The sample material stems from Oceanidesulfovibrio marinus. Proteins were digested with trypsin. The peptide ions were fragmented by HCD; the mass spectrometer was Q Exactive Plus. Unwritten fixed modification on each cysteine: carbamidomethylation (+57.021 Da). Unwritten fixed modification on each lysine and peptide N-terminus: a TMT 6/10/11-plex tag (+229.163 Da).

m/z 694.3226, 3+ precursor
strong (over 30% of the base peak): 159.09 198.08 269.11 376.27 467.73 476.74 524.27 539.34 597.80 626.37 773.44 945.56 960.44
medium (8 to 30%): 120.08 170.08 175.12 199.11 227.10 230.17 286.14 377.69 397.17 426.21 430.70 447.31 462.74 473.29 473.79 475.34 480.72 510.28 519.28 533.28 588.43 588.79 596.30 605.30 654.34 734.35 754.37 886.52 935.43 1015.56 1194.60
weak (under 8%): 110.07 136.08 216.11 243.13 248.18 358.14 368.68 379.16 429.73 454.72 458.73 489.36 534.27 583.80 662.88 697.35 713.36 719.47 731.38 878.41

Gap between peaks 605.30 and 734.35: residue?
Taking the difference yields 129.05, in agreement with glutamate (E), residue mass 129.04.

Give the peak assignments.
{"175.12": "y1 +R", "534.27": "y4 +PFD", "605.30": "y5 +A", "734.35": "y6 +E", "960.44": "y8 +PE", "480.72": "y8^2+", "731.38": "b5", "878.41": "b6 +M[+15.9949]", "935.43": "b7 +G", "713.36": "b5-H2O", "120.08": "immonium F", "159.09": "immonium W", "230.17": "intact tag"}

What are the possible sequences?
LDDGTM[+15.9949]GWPEEAPFDR (99%)